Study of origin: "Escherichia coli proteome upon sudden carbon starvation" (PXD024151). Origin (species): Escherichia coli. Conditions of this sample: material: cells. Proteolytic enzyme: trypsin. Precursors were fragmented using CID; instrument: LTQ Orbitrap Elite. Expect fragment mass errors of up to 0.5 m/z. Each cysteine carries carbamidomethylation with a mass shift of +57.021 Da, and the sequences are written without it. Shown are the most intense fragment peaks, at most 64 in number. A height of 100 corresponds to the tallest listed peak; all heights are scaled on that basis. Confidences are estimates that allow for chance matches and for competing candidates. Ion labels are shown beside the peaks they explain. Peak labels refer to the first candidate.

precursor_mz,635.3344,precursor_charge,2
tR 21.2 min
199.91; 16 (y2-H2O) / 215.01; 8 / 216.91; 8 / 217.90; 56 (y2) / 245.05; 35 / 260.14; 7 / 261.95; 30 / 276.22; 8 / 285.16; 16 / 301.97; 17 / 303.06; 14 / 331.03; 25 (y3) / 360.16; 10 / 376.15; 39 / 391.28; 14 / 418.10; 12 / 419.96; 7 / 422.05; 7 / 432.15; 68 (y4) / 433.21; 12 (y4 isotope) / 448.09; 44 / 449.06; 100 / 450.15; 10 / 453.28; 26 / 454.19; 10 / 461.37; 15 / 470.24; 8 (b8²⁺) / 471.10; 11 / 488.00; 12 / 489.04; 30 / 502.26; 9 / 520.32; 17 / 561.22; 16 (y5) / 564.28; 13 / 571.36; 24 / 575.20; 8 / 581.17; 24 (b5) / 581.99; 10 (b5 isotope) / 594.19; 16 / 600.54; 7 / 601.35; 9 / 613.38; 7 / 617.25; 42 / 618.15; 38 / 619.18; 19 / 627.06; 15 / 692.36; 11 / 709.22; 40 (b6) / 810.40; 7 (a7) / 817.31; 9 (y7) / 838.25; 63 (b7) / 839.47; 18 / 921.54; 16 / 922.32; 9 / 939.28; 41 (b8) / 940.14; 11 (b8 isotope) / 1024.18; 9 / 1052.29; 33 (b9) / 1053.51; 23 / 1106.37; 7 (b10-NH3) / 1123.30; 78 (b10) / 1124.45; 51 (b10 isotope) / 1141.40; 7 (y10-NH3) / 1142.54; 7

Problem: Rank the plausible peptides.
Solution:
* [Gln->pyro-Glu]-QANRQQETLAK - 0.99